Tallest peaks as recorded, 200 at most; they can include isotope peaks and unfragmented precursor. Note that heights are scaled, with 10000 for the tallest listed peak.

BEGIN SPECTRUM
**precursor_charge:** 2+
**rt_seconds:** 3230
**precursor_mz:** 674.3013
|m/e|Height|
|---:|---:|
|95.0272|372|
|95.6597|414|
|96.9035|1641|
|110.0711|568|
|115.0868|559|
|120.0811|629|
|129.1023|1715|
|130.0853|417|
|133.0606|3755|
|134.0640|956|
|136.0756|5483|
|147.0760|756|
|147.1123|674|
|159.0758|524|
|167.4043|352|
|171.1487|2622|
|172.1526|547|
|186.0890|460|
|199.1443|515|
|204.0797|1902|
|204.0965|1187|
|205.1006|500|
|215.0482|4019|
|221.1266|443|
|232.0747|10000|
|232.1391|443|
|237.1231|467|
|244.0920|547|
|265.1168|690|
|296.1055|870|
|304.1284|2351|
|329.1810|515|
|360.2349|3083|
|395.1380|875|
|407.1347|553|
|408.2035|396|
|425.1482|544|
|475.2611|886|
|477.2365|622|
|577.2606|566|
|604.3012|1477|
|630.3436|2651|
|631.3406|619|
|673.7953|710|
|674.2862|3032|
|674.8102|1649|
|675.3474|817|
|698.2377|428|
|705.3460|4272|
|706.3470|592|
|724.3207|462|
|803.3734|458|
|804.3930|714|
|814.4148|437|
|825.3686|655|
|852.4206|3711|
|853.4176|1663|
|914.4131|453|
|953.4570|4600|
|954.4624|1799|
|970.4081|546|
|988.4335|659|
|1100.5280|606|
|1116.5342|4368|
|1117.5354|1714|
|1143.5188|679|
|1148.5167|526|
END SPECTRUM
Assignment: AC(+57.02)YTFTEDGRK
Est. probability: 99%
Not ruled out: n/a
Modifications: carbamidomethylation on C2 | Theoretical neutral mass: 1346.5925 Da | Explained intensity: 56% | Bonds covered: 8 of 10 | Stretches of unproven order: A1-C2, G9-R10
What each peak is: {"147.1123": "y1", "360.2349": "y3", "475.2611": "y4", "604.3012": "y5", "705.3460": "y6", "852.4206": "y7", "953.4570": "y8", "477.2365": "y8 2+", "1116.5342": "y9", "232.0747": "b2", "395.1380": "b3", "129.1023": "y1-H2O", "130.0853": "y1-NH3", "204.0797": "a2", "237.1231": "int(YT-CO)", "265.1168": "int(YT)", "407.1347": "int(C(+57.02)YT-H2O)", "425.1482": "int(C(+57.02)YT)", "120.0811": "immonium F", "136.0756": "immonium Y", "706.3470": "y6 13C", "853.4176": "y7 13C", "954.4624": "y8 13C", "1117.5354": "y9 13C"}

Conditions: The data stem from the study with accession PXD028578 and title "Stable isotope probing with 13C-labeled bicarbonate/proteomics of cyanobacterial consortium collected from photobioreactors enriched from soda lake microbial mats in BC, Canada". Experimental condition: organism: cyanobacterial consortium (Candidatus Phormidium alkaliphilum with heterotrophic bacteria); material: cell pellet; treatment: 13C-bicarbonate (2% 13C); setting: stirred photobioreactor, 16:8 h light:dark. Protein cleavage by trypsin. Acquisition: HCD on Q Exactive.